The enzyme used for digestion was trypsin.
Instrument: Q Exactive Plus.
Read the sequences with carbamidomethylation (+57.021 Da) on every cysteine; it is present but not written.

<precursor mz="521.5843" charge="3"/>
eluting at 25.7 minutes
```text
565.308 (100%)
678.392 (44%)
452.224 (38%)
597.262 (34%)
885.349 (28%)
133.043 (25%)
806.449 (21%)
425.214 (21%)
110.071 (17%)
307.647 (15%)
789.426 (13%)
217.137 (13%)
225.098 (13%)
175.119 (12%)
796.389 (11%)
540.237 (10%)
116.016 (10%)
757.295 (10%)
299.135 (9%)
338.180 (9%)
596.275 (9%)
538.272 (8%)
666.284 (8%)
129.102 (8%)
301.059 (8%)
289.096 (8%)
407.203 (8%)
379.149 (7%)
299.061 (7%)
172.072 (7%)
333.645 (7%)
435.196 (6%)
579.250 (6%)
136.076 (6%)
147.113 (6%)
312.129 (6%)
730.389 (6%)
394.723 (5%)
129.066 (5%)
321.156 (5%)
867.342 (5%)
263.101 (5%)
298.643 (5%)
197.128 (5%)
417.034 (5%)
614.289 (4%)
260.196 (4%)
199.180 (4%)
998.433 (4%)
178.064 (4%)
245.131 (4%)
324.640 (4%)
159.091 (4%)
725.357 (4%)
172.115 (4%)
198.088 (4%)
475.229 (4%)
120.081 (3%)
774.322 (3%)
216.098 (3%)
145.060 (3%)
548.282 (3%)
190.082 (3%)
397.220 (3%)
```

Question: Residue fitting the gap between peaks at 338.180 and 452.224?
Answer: Gap: 114.044 | Match: asparagine (N) | Residue mass: 114.043

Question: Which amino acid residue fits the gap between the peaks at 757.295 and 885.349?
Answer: For a gap of 128.054, the match is glutamine (Q), with residue mass 128.059.

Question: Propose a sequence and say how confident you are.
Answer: HSSLN(deam)GCQIINYR (very high)

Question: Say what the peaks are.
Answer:
565.31  y(4)
678.39  y(5)
452.22  y(3)
597.26  b(6)
885.35  b(8)
133.04  imm. C(cam)
806.45  y(6)
425.21  b(4)
110.07  imm. H
789.43  y(6)-NH3
225.10  b(2)
175.12  y(1)
540.24  b(5)
757.30  b(7)
299.14  b(6)++
338.18  y(2)
289.10  internal CQ
407.20  b(4)-H2O
379.15  b(7)++
435.20  y(3)-NH3
579.25  b(6)-H2O
136.08  imm. Y
312.13  b(3)
321.16  y(2)-NH3
867.34  b(8)-H2O
998.43  b(9)
475.23  y(7)-NH3++
548.28  y(4)-NH3
397.22  a(4)

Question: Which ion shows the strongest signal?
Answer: Ion y(4) is the peak at m/z 565.308: the last 4 residues (INYR), charge 1+.